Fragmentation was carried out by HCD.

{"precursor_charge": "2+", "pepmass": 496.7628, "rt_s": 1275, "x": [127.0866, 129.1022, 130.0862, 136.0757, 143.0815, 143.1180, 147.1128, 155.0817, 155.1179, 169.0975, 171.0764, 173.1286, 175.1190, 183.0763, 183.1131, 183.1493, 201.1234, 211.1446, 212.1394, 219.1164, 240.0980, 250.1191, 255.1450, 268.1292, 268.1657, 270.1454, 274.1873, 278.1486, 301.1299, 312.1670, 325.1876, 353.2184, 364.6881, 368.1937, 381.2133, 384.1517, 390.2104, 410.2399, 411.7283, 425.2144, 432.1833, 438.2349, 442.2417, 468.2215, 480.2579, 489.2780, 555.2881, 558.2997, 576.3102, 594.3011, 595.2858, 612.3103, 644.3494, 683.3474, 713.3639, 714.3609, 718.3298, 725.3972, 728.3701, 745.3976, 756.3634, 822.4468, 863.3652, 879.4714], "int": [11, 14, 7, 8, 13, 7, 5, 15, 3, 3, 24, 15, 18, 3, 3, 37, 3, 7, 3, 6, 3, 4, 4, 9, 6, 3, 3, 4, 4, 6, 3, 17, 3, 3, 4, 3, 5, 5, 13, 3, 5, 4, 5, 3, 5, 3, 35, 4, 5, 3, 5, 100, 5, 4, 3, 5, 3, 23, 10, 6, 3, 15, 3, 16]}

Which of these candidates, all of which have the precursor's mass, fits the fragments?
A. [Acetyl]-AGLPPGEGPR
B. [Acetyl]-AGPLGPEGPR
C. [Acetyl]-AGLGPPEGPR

B

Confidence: 0.99
Annotated peaks:
ion	m/z
y1	175.1190
y5	555.2881
y5++	278.1486
y6	612.3103
y7	725.3972
y8	822.4468
y8++	411.7283
y9	879.4714
b2	171.0764
b3	268.1292
b4	381.2133
b5	438.2349
y2-NH3	255.1450
y3-NH3	312.1670
y6-H2O	594.3011
y6-NH3	595.2858
b3-H2O	250.1191
a2	143.0815
a4	353.2184
a5	410.2399
int GP-CO	127.0866
int GP	155.0817
int PL-CO	183.1493
int PL	211.1446
int GPL	268.1657
int GPLG	325.1876